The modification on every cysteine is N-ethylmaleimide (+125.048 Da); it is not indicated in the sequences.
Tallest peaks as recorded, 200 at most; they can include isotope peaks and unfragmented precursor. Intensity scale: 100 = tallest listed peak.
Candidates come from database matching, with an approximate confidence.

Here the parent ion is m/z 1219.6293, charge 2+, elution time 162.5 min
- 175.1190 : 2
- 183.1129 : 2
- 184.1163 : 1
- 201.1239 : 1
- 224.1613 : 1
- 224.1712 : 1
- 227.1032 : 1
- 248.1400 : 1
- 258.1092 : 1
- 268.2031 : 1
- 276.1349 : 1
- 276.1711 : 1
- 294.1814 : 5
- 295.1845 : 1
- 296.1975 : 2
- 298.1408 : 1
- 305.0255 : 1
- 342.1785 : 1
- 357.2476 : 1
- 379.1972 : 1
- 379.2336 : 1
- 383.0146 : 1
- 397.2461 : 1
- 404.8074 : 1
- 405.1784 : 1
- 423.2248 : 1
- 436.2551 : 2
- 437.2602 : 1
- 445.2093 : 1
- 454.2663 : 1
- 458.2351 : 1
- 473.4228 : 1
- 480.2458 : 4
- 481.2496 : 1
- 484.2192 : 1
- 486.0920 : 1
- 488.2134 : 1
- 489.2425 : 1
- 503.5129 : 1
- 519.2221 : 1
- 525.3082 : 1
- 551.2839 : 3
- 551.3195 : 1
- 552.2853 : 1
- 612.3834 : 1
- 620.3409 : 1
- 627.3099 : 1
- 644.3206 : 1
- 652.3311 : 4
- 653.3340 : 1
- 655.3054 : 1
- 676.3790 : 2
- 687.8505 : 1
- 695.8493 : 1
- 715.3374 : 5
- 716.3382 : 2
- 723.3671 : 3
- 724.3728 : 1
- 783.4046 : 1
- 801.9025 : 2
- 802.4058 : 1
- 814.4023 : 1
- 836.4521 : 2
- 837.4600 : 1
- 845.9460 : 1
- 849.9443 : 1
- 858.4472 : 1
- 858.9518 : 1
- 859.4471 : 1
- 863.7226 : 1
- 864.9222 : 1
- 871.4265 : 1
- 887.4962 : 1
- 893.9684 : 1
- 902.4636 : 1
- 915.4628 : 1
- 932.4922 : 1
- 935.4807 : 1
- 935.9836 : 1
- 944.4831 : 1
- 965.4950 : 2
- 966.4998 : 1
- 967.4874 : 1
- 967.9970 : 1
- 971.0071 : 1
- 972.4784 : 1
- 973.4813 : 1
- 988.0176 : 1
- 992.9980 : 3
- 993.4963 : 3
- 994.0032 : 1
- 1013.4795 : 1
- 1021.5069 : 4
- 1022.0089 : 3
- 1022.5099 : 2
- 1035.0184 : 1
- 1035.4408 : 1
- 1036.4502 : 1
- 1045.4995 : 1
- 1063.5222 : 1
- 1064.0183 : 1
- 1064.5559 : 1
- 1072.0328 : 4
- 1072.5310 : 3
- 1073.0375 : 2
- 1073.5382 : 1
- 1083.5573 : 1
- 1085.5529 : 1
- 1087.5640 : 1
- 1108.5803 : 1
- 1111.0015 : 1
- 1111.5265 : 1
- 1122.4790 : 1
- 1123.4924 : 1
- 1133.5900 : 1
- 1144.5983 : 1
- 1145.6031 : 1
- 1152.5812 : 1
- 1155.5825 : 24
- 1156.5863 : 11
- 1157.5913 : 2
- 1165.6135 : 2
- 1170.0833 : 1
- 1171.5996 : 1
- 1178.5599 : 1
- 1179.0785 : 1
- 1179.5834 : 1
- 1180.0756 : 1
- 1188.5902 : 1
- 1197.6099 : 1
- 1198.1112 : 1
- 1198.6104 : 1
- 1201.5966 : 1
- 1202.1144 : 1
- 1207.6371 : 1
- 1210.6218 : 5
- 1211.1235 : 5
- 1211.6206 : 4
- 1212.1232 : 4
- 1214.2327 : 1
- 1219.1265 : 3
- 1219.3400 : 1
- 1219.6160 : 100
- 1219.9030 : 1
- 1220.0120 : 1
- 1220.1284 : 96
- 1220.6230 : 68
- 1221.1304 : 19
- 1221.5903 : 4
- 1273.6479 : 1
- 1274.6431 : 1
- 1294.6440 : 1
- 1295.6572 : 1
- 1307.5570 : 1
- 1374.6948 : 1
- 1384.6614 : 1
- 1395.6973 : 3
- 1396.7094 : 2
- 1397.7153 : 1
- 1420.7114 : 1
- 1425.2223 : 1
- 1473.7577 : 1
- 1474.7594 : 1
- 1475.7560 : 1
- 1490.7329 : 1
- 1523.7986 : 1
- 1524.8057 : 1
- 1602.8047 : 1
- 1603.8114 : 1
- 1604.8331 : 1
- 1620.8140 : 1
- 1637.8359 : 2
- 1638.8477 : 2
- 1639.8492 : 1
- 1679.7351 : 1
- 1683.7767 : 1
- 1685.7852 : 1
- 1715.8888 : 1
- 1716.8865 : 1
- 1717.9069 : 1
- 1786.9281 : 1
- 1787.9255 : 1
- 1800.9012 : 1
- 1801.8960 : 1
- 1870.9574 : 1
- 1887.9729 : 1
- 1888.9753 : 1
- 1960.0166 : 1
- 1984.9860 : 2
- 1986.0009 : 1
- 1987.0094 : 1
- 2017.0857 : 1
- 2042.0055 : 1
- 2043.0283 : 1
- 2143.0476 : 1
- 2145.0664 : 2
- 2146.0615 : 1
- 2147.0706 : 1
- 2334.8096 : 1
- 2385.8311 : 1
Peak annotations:
- b(2), 183.1129
- b(2) isotope, 184.1163
- TV internal, 201.1239
- AGE internal, 258.1092
- a(3), 268.2031
- y(2)-H2O, 276.1711
- y(2), 294.1814
- y(2) isotope, 295.1845
- b(3), 296.1975
- b(4)-H2O, 379.2336
- b(4), 397.2461
- GPSY internal, 405.1784
- y(3), 423.2248
- b(5)-H2O, 436.2551
- b(5)-H2O isotope, 437.2602
- b(5), 454.2663
- y(4), 480.2458
- y(4) isotope, 481.2496
- y(5), 551.2839
- b(6), 551.3195
- y(5) isotope, 552.2853
- b(7)-H2O, 620.3409
- y(6), 652.3311
- y(6) isotope, 653.3340
- b(13)^2, 687.8505
- y(7), 723.3671
- y(7) isotope, 724.3728
- b(8)-H2O, 783.4046
- b(15)^2, 801.9025
- b(15)^2 isotope, 802.4058
- y(8), 836.4521
- y(8) isotope, 837.4600
- b(16)^2, 858.4472
- b(16)^2 isotope, 858.9518
- b(16)^2 2nd isotope, 859.4471
- b(17)^2, 893.9684
- b(9), 915.4628
- b(18)-H2O^2, 935.4807
- b(18)-H2O^2 isotope, 935.9836
- b(18)^2, 944.4831
- y(9), 965.4950
- y(9) isotope, 966.4998
- b(19)-H2O^2, 971.0071
- y(18)^2, 992.9980
- y(18)^2 isotope, 993.4963
- y(18)^2 2nd isotope, 994.0032
- y(19)^2, 1021.5069
- y(19)^2 isotope, 1022.0089
- y(19)^2 2nd isotope, 1022.5099
- y(20)-NH3^2, 1063.5222
- y(20)-NH3^2 isotope, 1064.0183
- y(10), 1064.5559
- y(20)^2, 1072.0328
- y(20)^2 isotope, 1072.5310
- y(20)^2 2nd isotope, 1073.0375
- y(20)^2 3rd isotope, 1073.5382
- b(11), 1144.5983
- b(11) isotope, 1145.6031
- y(11), 1165.6135
- precursor-H2O^2, 1210.6218
- precursor-H2O^2 isotope, 1211.1235
- precursor-H2O^2 2nd isotope, 1211.6206
- precursor-H2O^2 3rd isotope, 1212.1232
- b(12), 1273.6479
- b(12) isotope, 1274.6431
- y(12), 1294.6440
- y(12) isotope, 1295.6572
- b(13), 1374.6948
- y(13), 1395.6973
- y(13) isotope, 1396.7094
- y(13) 2nd isotope, 1397.7153
- b(14), 1473.7577
- b(14) isotope, 1474.7594
- b(14) 2nd isotope, 1475.7560
- y(14), 1523.7986
- y(14) isotope, 1524.8057
- b(15), 1602.8047
- b(15) isotope, 1603.8114
- y(15)-NH3, 1620.8140
- y(15), 1637.8359
- y(15) isotope, 1638.8477
- y(15) 2nd isotope, 1639.8492
- b(16), 1715.8888
- b(16) isotope, 1716.8865
- b(17), 1786.9281
- b(17) isotope, 1787.9255
- y(16), 1800.9012
- y(16) isotope, 1801.8960
- b(18)-NH3, 1870.9574
- b(18), 1887.9729
- b(18) isotope, 1888.9753
- y(18), 1984.9860
- y(18) isotope, 1986.0009
- y(18) 2nd isotope, 1987.0094
- y(19), 2042.0055
- y(20), 2143.0476
- b(21), 2145.0664
- b(21) isotope, 2146.0615
- b(21) 2nd isotope, 2147.0706
Top candidate: [+26.0157]-VGITGPSYNKTETVELATAGEFK
Probability correct: 0.50
Measured neutral mass: 2437.244 Da

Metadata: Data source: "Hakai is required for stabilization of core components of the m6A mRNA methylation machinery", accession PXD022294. This sample is of Drosophila melanogaster origin. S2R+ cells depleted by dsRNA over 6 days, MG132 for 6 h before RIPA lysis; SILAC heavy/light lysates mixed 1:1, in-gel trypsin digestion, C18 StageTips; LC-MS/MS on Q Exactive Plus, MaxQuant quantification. Sample details: strain: S2R+; material: cells; genotype: control knockdown (lacZ dsRNA). Protease: trypsin. Spectra were recorded on Q Exactive Plus using HCD fragmentation.